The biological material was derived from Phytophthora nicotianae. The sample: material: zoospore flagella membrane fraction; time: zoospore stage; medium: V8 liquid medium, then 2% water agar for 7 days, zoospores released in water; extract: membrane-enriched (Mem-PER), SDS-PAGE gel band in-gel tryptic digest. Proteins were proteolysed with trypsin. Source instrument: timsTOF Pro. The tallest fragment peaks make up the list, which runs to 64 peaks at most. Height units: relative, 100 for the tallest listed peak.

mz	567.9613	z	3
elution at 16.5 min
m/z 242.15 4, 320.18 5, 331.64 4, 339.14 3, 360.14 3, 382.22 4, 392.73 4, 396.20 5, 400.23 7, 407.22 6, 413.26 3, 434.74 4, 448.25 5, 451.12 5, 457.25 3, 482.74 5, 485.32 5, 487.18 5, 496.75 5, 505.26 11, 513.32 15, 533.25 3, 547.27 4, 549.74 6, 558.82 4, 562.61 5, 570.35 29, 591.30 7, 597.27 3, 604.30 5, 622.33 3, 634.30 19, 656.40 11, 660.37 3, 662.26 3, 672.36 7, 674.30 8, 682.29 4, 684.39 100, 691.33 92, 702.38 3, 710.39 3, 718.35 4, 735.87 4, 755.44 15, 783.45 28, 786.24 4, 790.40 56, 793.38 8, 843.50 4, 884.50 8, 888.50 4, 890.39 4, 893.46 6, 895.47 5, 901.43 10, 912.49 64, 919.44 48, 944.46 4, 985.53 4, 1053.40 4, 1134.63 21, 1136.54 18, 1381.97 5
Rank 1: RVGSLGNVEVGEDGSVK
Probability correct: 0.99
Lower-ranked matches: none found
Molecular formula: C70H120N22O27; Error: -4.3 ppm; Intensity explained: 63%; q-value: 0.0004; Protein match: superoxide dismutase (L914_01718, W2JQN7); Residues: 82-98; Organism: Phytophthora nicotianae; Precursor neutral mass: 1700.862 Da
Peak identities:
m/z 242.15 4 "n/a", 320.18 5 "n/a", 331.64 4 "n/a", 339.14 3 "n/a", 360.14 3 "n/a", 382.22 4 "b4-H2O", 392.73 4 "n/a", 396.20 5 "n/a", 400.23 7 "b4", 407.22 6 "n/a", 413.26 3 "n/a", 434.74 4 "n/a", 448.25 5 "n/a", 451.12 5 "n/a", 457.25 3 "n/a", 482.74 5 "n/a", 485.32 5 "a5", 487.18 5 "n/a", 496.75 5 "n/a", 505.26 11 "y5", 513.32 15 "b5", 533.25 3 "n/a", 547.27 4 "n/a", 549.74 6 "n/a", 558.82 4 "n/a", 562.61 5 "n/a", 570.35 29 "n/a", 591.30 7 "n/a", 597.27 3 "n/a", 604.30 5 "n/a", 622.33 3 "n/a", 634.30 19 "y6", 656.40 11 "n/a", 660.37 3 "n/a", 662.26 3 "n/a", 672.36 7 "n/a", 674.30 8 "y7-NH3", 682.29 4 "n/a", 684.39 100 "b7", 691.33 92 "y7", 702.38 3 "n/a", 710.39 3 "n/a", 718.35 4 "n/a", 735.87 4 "n/a", 755.44 15 "n/a", 783.45 28 "b8", 786.24 4 "n/a", 790.40 56 "y8", 793.38 8 "n/a", 843.50 4 "n/a", 884.50 8 "a9", 888.50 4 "n/a", 890.39 4 "n/a", 893.46 6 "n/a", 895.47 5 "b9-NH3", 901.43 10 "y9-H2O", 912.49 64 "b9", 919.44 48 "y9", 944.46 4 "n/a", 985.53 4 "n/a", 1053.40 4 "n/a", 1134.63 21 "n/a", 1136.54 18 "n/a", 1381.97 5 "n/a"